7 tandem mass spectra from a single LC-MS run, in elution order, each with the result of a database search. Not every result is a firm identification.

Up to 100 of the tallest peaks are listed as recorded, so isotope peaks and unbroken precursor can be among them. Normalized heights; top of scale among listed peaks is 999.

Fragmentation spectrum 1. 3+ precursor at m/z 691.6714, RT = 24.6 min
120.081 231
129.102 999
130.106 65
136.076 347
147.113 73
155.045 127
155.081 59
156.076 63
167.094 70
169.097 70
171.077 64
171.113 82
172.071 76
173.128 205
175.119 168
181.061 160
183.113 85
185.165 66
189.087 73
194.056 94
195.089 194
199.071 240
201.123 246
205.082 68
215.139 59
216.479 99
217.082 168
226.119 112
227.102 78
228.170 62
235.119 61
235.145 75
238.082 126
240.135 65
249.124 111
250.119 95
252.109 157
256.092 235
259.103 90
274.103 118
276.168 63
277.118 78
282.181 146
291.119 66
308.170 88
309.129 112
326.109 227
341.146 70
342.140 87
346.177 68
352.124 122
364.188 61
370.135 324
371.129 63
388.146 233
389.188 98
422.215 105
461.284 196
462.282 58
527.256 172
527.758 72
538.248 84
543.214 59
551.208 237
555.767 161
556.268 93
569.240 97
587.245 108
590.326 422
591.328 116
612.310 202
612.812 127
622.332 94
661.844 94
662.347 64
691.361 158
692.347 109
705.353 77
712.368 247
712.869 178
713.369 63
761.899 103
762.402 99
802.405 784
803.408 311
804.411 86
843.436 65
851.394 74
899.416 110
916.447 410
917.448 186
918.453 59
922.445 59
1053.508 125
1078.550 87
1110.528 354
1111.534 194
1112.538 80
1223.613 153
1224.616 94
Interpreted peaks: {"136.076": "imm Y", "167.094": "internal GH-CO", "171.113": "internal IG", "172.071": "internal GN", "173.128": "internal VT-CO", "175.119": "y1", "183.113": "internal VT-H2O", "189.087": "a2", "195.089": "internal GH", "199.071": "b2-H2O", "201.123": "internal VT", "217.082": "b2", "252.109": "internal HN", "256.092": "b3-H2O", "259.103": "internal SGN", "274.103": "b3", "276.168": "y2", "308.170": "internal IGH", "309.129": "internal GHN", "346.177": "internal YVT-H2O", "364.188": "internal YVT", "370.135": "b4-H2O", "388.146": "b4", "422.215": "internal IGHN", "461.284": "y4", "527.256": "y9^2", "527.758": "y9^2 iso1", "551.208": "b5", "555.767": "y10^2", "556.268": "y10^2 iso1", "590.326": "y5", "591.328": "y5 iso1", "612.310": "y11^2", "612.812": "y11^2 iso1", "661.844": "y12^2", "662.347": "y12^2 iso1", "705.353": "y6", "712.368": "y13^2", "712.869": "y13^2 iso1", "713.369": "y13^2 iso2", "761.899": "y14^2", "762.402": "y14^2 iso1", "802.405": "y7", "803.408": "y7 iso1", "804.411": "y7 iso2", "843.436": "y15^2", "899.416": "b17^2", "916.447": "y8", "917.448": "y8 iso1", "918.453": "y8 iso2", "1053.508": "y9", "1110.528": "y10", "1111.534": "y10 iso1", "1112.538": "y10 iso2", "1223.613": "y11", "1224.616": "y11 iso1"}
Ranking:
  [+27.9949]-TSGNYVTVIGHNPDEGKTR, 90%

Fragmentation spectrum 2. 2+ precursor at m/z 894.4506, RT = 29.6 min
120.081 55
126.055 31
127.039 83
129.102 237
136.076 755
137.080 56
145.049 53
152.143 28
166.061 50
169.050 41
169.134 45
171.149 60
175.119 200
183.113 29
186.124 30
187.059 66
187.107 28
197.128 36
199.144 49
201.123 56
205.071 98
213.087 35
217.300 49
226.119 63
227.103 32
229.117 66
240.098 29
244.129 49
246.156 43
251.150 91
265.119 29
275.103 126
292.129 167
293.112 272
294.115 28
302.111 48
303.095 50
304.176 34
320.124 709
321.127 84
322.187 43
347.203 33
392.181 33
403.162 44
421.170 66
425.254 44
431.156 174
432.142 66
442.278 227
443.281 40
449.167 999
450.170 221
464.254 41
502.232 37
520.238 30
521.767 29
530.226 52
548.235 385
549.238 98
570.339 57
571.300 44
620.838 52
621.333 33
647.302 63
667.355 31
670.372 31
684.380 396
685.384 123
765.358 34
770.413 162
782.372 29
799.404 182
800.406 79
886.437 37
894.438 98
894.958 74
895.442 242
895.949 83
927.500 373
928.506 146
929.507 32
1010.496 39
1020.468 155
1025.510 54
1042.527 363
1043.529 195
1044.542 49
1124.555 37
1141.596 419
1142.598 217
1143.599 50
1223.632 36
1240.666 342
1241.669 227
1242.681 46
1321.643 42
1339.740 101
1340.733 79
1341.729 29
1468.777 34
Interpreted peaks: {"136.076": "imm Y", "137.080": "imm Y iso1", "169.134": "internal PV-CO", "171.149": "internal VV-CO", "175.119": "y1", "197.128": "internal PV", "199.144": "internal VV", "201.123": "internal EV-CO", "226.119": "internal QP", "229.117": "internal EV", "244.129": "internal DK", "246.156": "y2", "265.119": "internal YE-CO", "275.103": "internal YE-H2O", "292.129": "a2", "293.112": "internal YE", "294.115": "internal YE iso1", "302.111": "b2-H2O", "303.095": "b2-NH3", "320.124": "b2", "321.127": "b2 iso1", "392.181": "internal YEV", "421.170": "a3", "425.254": "y4-NH3", "431.156": "b3-H2O", "432.142": "b3-NH3", "442.278": "y4", "443.281": "y4 iso1", "449.167": "b3", "450.170": "b3 iso1", "464.254": "y8^2", "520.238": "a4", "521.767": "y9^2", "530.226": "b4-H2O", "548.235": "b4", "549.238": "b4 iso1", "570.339": "y5", "571.300": "y10^2", "620.838": "y11^2", "647.302": "b5", "667.355": "y6-NH3", "670.372": "y12^2", "684.380": "y6", "685.384": "y6 iso1", "782.372": "y7-NH3", "799.404": "y7", "800.406": "y7 iso1", "927.500": "y8", "928.506": "y8 iso1", "929.507": "y8 iso2", "1025.510": "y9-NH3", "1042.527": "y9", "1043.529": "y9 iso1", "1141.596": "y10", "1142.598": "y10 iso1", "1143.599": "y10 iso2", "1223.632": "y11-NH3", "1240.666": "y11", "1241.669": "y11 iso1", "1242.681": "y11 iso2", "1339.740": "y12", "1340.733": "y12 iso1", "1341.729": "y12 iso2", "1468.777": "y13"}
Ranking:
  [+27.9949]-QYEVVVDKDNQPVAR, 85%

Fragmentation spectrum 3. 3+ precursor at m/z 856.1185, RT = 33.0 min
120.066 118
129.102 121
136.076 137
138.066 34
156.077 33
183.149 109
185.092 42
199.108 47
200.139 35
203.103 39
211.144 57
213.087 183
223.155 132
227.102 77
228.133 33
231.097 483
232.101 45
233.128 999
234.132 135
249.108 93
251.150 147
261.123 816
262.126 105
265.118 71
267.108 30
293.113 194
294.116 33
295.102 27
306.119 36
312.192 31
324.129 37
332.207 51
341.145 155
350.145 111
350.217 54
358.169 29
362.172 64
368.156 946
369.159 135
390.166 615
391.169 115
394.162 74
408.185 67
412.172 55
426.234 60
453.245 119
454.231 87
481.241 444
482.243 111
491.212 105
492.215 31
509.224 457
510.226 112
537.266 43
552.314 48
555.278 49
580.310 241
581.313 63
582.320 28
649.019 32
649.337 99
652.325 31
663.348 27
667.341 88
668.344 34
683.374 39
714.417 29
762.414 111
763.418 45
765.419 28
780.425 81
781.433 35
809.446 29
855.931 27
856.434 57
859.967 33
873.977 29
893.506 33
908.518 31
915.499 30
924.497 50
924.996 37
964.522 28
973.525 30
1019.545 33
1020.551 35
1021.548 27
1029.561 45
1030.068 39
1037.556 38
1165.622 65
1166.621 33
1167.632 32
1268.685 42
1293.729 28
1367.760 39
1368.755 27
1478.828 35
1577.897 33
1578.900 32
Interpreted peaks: {"120.066": "y1", "136.076": "imm Y", "183.149": "internal PI-CO", "199.108": "internal TP", "200.139": "internal NI-CO", "203.103": "a2", "211.144": "internal PI", "213.087": "b2-H2O", "223.155": "internal HI-CO", "227.102": "internal PE", "228.133": "internal NI", "231.097": "b2", "232.101": "b2 iso1", "233.128": "internal PY-CO", "234.132": "internal PY-CO iso1", "249.108": "y2", "251.150": "internal HI", "261.123": "internal PY", "262.126": "internal PY iso1", "265.118": "internal YE-CO", "267.108": "internal EH", "293.113": "internal YE", "294.116": "internal YE iso1", "312.192": "internal ITP", "341.145": "internal PEN", "350.145": "b3-H2O", "350.217": "internal HIV", "368.156": "b3", "369.159": "b3 iso1", "390.166": "internal PYE", "391.169": "internal PYE iso1", "394.162": "y3-H2O", "412.172": "y3", "426.234": "internal NITP", "453.245": "a4", "454.231": "internal PENI", "481.241": "b4", "482.243": "b4 iso1", "491.212": "y4-H2O", "492.215": "y4-H2O iso1", "509.224": "y4", "510.226": "y4 iso1", "552.314": "a5", "555.278": "internal PENIT", "580.310": "b5", "581.313": "b5 iso1", "582.320": "b5 iso2", "649.337": "b6-H2O", "652.325": "internal PENITP", "667.341": "b6", "668.344": "b6 iso1", "762.414": "b7-H2O", "763.418": "b7-H2O iso1", "780.425": "b7", "781.433": "b7 iso1", "873.977": "b15^2", "908.518": "b8", "924.497": "b16^2", "924.996": "b16^2 iso1", "1019.545": "b9-H2O", "1020.551": "b9-H2O iso1", "1021.548": "b9-H2O iso2", "1029.561": "b18^2", "1030.068": "b18^2 iso1", "1037.556": "b9", "1165.622": "b10", "1166.621": "b10 iso1", "1167.632": "b10 iso2"}
Ranking:
  TEHIVSLKEQKPENITPIPYET, 99%

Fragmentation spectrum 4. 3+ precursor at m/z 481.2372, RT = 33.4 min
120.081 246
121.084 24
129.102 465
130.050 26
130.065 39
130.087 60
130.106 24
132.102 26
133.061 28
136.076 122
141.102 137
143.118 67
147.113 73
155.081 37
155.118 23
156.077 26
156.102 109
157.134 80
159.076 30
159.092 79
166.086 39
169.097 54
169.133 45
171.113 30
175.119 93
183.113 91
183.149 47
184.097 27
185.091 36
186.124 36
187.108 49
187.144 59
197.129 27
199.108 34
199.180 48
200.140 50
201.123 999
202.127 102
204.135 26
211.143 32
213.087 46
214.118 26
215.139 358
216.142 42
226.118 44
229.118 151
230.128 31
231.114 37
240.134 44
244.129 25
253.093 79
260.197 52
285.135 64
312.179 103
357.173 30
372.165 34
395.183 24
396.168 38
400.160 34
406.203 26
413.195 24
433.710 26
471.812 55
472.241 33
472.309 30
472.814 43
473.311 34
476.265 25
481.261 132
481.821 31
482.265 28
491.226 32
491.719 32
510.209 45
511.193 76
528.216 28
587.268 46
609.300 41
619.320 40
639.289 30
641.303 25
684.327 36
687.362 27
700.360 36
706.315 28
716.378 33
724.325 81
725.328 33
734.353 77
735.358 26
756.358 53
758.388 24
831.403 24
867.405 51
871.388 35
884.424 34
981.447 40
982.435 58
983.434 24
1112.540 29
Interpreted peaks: {"120.081": "imm F", "121.084": "imm F iso1", "197.129": "y2-H2O", "201.123": "a2", "202.127": "a2 iso1", "215.139": "y2", "216.142": "y2 iso1", "229.118": "b2", "357.173": "b3", "400.160": "internal FHD", "413.195": "internal QFH", "433.710": "b7-H2O^2", "472.241": "internal DKLD", "528.216": "internal QFHD", "641.303": "b5", "867.405": "b7-NH3", "884.424": "b7", "1112.540": "b9"}
Ranking:
  DIQFHDKLDDPV, 65%

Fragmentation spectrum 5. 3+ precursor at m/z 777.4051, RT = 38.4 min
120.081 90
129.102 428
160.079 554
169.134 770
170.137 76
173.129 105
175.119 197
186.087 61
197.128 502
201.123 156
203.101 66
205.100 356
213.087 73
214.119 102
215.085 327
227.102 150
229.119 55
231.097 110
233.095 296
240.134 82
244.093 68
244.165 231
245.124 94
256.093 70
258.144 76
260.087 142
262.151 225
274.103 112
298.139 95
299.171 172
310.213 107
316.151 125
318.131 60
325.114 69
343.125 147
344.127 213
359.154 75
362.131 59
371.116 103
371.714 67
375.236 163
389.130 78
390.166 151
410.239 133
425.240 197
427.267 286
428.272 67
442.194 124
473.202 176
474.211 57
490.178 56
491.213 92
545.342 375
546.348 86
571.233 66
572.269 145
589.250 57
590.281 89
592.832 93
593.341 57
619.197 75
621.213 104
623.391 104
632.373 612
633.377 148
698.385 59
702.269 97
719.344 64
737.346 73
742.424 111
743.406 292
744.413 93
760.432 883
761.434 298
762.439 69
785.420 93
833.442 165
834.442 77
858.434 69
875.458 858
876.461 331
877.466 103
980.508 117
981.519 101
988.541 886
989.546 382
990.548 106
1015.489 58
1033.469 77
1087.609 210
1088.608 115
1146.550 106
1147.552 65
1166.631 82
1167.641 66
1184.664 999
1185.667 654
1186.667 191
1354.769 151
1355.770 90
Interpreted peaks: {"169.134": "internal PV-CO", "170.137": "internal PV-CO iso1", "173.129": "internal IS-CO", "175.119": "y1", "186.087": "internal QG", "197.128": "internal PV", "201.123": "internal IS", "203.101": "internal TE-CO", "205.100": "a2", "213.087": "internal TE-H2O", "215.085": "b2-H2O", "229.119": "internal LD", "231.097": "internal TE", "233.095": "b2", "240.134": "internal SGL-H2O", "244.093": "internal DQ", "245.124": "y2-NH3", "256.093": "internal ESG-H2O", "258.144": "internal SGL", "260.087": "internal SGD", "262.151": "y2", "274.103": "internal ESG", "299.171": "internal QGL", "310.213": "internal LPV", "318.131": "internal TES", "344.127": "b3-H2O", "359.154": "internal SGDV", "371.714": "y7-H2O^2", "375.236": "y3", "389.130": "internal ESGD", "425.240": "internal PVLD", "427.267": "internal KQGL", "428.272": "internal KQGL iso1", "545.342": "y5", "546.348": "y5 iso1", "592.832": "y11^2", "621.213": "b6", "632.373": "y6", "633.377": "y6 iso1", "742.424": "y7-H2O", "743.406": "y7-NH3", "744.413": "y7-NH3 iso1", "760.432": "y7", "761.434": "y7 iso1", "762.439": "y7 iso2", "858.434": "y8-NH3", "875.458": "y8", "876.461": "y8 iso1", "877.466": "y8 iso2", "988.541": "y9", "989.546": "y9 iso1", "990.548": "y9 iso2", "1033.469": "b10", "1087.609": "y10", "1088.608": "y10 iso1", "1146.550": "b11", "1147.552": "b11 iso1", "1184.664": "y11", "1185.667": "y11 iso1", "1186.667": "y11 iso2", "1354.769": "y13", "1355.770": "y13 iso1"}
Ranking:
  MTESGDVKQGLPVLDQSGLISR, 99%

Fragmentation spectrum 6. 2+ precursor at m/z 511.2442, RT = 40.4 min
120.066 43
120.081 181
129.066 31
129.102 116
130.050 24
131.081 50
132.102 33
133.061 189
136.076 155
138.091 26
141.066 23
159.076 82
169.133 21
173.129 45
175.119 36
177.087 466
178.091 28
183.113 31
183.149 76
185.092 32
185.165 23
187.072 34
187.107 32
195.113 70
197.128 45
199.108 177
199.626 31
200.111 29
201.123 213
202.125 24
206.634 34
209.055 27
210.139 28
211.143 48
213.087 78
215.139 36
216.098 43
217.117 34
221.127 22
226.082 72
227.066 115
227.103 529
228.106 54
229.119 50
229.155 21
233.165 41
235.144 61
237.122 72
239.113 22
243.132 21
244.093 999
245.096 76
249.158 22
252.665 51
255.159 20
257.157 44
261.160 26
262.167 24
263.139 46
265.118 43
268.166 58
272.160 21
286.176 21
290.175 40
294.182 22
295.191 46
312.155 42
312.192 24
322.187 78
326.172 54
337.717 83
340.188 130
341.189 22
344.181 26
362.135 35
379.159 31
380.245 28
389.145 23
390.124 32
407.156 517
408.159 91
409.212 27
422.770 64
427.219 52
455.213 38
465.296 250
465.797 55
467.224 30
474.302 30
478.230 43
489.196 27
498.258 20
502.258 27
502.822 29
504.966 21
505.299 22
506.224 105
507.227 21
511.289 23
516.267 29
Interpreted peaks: {"136.076": "imm Y", "159.076": "y2-H2O", "177.087": "y2", "178.091": "y2 iso1", "216.098": "a2", "226.082": "b2-H2O", "227.066": "b2-NH3", "244.093": "b2", "245.096": "b2 iso1", "272.160": "y3-H2O", "326.172": "internal VPE", "340.188": "internal PEI", "341.189": "internal PEI iso1", "379.159": "a3", "389.145": "b3-H2O", "407.156": "b3", "408.159": "b3 iso1", "427.219": "internal PEIS", "478.230": "a4", "489.196": "b4-NH3", "498.258": "y5-H2O", "506.224": "b4", "507.227": "b4 iso1", "516.267": "y5"}
Ranking:
  DQYVPEISA, 98%

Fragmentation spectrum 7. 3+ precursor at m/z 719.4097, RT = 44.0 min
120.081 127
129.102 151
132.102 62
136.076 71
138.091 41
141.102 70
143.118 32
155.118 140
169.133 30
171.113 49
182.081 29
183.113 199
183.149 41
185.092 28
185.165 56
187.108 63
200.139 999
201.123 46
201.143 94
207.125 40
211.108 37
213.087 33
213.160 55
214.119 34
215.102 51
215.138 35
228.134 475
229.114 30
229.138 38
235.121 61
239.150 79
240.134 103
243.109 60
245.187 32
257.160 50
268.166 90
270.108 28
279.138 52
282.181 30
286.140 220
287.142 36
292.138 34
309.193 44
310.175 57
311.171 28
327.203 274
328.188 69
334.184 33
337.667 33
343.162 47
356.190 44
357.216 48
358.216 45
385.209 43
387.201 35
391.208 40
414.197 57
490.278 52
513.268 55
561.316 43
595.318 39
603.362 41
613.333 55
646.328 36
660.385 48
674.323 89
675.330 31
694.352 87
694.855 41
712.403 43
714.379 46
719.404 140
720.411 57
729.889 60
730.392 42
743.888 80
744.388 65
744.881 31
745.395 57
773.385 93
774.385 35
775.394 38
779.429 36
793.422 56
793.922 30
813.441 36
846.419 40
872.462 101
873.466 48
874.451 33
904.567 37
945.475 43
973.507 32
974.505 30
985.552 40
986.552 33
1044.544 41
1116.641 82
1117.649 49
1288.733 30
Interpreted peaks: {"132.102": "y1", "200.139": "a2", "201.143": "a2 iso1", "211.108": "b2-NH3", "228.134": "b2", "229.138": "b2 iso1", "245.187": "y2", "268.166": "internal LGP", "270.108": "internal PDG", "286.140": "internal VAD", "287.142": "internal VAD iso1", "292.138": "internal GPH", "309.193": "b3-H2O", "310.175": "b3-NH3", "327.203": "b3", "343.162": "internal DVQ", "385.209": "internal VADV", "391.208": "internal GPHV", "414.197": "internal ADVQ", "513.268": "b5", "719.404": "parent^3", "904.567": "y9", "1116.641": "y11", "1117.649": "y11 iso1", "1288.733": "y13"}
Ranking:
  NLVADVQKATPDGLGPHVVIL, 80%

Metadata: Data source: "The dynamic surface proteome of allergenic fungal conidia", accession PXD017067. Sample conditions: organism: Alternaria alternata; material: resting conidia. Enzymatic digestion was performed using trypsin. Acquisition was done on Q Exactive.